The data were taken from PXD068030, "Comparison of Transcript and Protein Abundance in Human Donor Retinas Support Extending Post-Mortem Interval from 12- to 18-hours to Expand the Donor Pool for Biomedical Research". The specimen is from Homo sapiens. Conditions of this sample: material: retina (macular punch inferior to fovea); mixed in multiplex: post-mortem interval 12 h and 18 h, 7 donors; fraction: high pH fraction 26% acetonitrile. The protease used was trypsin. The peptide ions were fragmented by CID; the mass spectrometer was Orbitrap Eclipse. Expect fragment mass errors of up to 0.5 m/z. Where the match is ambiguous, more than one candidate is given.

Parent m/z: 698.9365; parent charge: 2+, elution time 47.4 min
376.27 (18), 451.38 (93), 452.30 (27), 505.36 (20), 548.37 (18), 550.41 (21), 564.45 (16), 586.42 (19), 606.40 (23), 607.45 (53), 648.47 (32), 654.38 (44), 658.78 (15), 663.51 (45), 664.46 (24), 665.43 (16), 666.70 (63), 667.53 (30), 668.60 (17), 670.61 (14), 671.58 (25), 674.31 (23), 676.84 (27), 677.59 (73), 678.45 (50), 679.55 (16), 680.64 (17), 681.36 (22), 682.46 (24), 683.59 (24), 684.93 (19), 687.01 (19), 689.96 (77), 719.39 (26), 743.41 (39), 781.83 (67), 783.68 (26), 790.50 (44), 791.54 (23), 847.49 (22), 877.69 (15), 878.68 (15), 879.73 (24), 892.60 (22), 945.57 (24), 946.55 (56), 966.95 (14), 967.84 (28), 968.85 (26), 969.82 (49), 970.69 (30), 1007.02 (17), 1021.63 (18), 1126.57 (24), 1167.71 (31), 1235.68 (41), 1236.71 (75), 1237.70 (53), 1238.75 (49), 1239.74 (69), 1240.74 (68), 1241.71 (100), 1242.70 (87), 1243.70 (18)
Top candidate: (+304.21)-AETLAGVK(+304.21) (99%)
Mods: a TMTpro tag on the N-terminus and a TMTpro tag on K8 | Chemical formula: C50[13C]14H111N11[15N]4O18 | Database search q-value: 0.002 | Species: Homo sapiens | Observed mass: 1395.858 Da | Peptide ends: one end was not made by the enzyme
Annotation:
376.27 18 b1
451.38 93 y1
452.30 27 y1 M+1
505.36 20 b2
548.37 18 ?
550.41 21 y2
564.45 16 ?
586.42 19 ?
606.40 23 b3
607.45 53 y3
648.47 32 ?
654.38 44 ?
658.78 15 ?
663.51 45 ?
664.46 24 ?
665.43 16 ?
666.70 63 ?
667.53 30 ?
668.60 17 ?
670.61 14 ?
671.58 25 ?
674.31 23 ?
676.84 27 ?
677.59 73 ?
678.45 50 y4
679.55 16 y4 M+1
680.64 17 ?
681.36 22 ?
682.46 24 ?
683.59 24 ?
684.93 19 ?
687.01 19 ?
689.96 77 prec-H2O 2+
719.39 26 b4
743.41 39 ?
781.83 67 ?
783.68 26 ?
790.50 44 b5
791.54 23 y5
847.49 22 b6
877.69 15 ?
878.68 15 ?
879.73 24 ?
892.60 22 y6
945.57 24 ?
946.55 56 b7
966.95 14 ?
967.84 28 ?
968.85 26 ?
969.82 49 ?
970.69 30 ?
1007.02 17 ?
1021.63 18 y7
1126.57 24 ?
1167.71 31 ?
1235.68 41 ?
1236.71 75 ?
1237.70 53 ?
1238.75 49 ?
1239.74 69 ?
1240.74 68 ?
1241.71 100 ?
1242.70 87 ?
1243.70 18 ?